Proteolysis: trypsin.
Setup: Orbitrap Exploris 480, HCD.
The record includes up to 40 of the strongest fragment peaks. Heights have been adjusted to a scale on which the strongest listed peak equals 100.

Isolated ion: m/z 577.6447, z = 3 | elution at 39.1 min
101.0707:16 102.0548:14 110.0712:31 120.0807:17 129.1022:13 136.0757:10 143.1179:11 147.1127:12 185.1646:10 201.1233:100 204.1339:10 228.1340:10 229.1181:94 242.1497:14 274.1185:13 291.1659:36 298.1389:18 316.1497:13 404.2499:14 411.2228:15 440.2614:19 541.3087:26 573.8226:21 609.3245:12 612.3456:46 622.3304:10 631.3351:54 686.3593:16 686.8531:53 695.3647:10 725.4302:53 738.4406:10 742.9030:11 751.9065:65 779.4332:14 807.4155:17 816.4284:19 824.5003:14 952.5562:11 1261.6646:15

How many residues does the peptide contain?
Length: 16 residues.

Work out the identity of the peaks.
[(101.07, "immonium Q"), (102.05, "immonium E"), (110.07, "immonium H"), (129.10, "y1-H2O"), (147.11, "y1"), (201.12, "a2"), (204.13, "y2"), (228.13, "internal-QV"), (229.12, "b2"), (242.15, "internal-LQ"), (291.17, "y3"), (404.25, "y4"), (541.31, "y5"), (573.82, "y11 2+"), (612.35, "y6"), (622.33, "y12-H2O 2+"), (631.34, "y12 2+"), (686.36, "y13-H2O 2+"), (686.85, "y13-NH3 2+"), (695.36, "y13 2+"), (725.43, "y7"), (742.90, "y14-H2O 2+"), (751.91, "y14 2+"), (807.42, "y15-H2O 2+"), (816.43, "y15 2+"), (824.50, "y8"), (952.56, "y9"), (1261.66, "y12")]

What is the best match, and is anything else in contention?
VELQN(+0.98)GHQVLAHISGK
P(correct): 0.99
Other contenders: none found

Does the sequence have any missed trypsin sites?
No missed sites.

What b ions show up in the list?
b2.

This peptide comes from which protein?
Translation initiation factor IF-1 (infA, A0A2A2UII7, Streptomyces albidoflavus), residues 25 to 40.

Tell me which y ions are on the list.
y1, y2, y3, y4, y5, y6, y7, y8, y9, y11, y12, y13, y14 and y15.